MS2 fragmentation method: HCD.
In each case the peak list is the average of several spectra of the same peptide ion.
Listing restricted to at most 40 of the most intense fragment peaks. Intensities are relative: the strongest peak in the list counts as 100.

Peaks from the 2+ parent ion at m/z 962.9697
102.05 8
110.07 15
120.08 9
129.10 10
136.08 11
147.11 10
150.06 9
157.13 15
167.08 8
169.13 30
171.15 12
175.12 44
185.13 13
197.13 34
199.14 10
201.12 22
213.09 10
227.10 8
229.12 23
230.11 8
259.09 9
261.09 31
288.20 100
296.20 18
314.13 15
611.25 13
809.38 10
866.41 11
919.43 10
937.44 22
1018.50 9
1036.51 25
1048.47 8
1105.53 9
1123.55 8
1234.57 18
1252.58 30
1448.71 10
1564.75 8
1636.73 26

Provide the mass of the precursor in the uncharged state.
Multiplying (m/z − 1.00728) by 2 gives a neutral mass of 1923.925 Da.

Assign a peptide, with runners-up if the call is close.
EETLAQHGAVSEPVVVEM (prob. 0.99)

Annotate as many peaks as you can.
y1+ +M: 150.06
b2+ +EE: 259.09
b7+: 809.38
b8+ +G: 866.41
b9+ +A: 937.44
b10+ +V: 1036.51
b11+ +S: 1123.55
b12+ +E: 1252.58
b14+ +PV: 1448.71
y2-H2O+: 261.09
b9-H2O+: 919.43
b10-H2O+: 1018.50
b11-H2O+: 1105.53
b12-H2O+: 1234.57
a1+: 102.05
int(PVV): 296.20
int(SEP): 314.13
immonium H: 110.07

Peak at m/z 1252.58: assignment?
For m/z 1252.58, the assignment is b12+: the first 12 residues (EETLAQHGAVSE), charge 1+.

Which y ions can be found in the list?
y1.

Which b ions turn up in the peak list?
b2, b7, b8, b9, b10, b11, b12 and b14.

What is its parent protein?
Nicotinamide-nucleotide amidohydrolase PncC (pncC, P0A6G3), residues 69 to 86.